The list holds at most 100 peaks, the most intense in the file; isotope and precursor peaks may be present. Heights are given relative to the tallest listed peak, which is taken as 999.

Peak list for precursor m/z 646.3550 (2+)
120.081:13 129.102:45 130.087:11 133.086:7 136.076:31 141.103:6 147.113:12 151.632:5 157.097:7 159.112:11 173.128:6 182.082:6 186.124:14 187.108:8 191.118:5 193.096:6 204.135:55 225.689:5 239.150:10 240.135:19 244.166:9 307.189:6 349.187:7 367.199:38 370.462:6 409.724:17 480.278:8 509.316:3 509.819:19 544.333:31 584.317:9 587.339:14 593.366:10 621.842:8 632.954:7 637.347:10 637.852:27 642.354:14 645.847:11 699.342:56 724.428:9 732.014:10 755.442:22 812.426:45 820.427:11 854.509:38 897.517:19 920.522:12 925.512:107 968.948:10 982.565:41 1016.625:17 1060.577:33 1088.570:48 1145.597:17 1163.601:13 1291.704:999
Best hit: RVQAEDLLYGK (near certain)
Formula: C57H94N16O18 | Calculated monoisotopic mass: 1290.6932 Da | Precursor mass error: +1.7 ppm | Matched intensity: 78% | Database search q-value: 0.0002 | Protein match: Phosphatidylinositol 3-kinase regulatory subunit gamma (PIK3R3, Q92569) | Protein positions: 365-375
Labelled peaks: 129.10 = y1-H2O | 130.09 = y1-NH3 | 136.08 = imm. Y | 147.11 = y1 | 186.12 = y2-H2O | 187.11 = y2-NH3 | 204.14 = y2 | 239.15 = b2-NH3 | 349.19 = y3-H2O | 367.20 = y3 | 480.28 = y4 | 584.32 = b5 | 593.37 = y5 | 637.35 = prec-H2O++ | 699.34 = b6 | 812.43 = b7 | 897.52 = a8 | 925.51 = b8 | 1060.58 = a9 | 1088.57 = b9 | 1145.60 = b10 | 1291.70 = prec

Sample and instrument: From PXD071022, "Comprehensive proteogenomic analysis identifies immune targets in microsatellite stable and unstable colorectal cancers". The biological material was derived from Homo sapiens. Sample conditions: material: primary tumor tissue (colon); clinical group: colorectal adenocarcinoma; extract: HLA class I peptides (W6/32 immunoprecipitation). These peptides were analyzed without prior protease digestion. Data acquired on Orbitrap Ascend.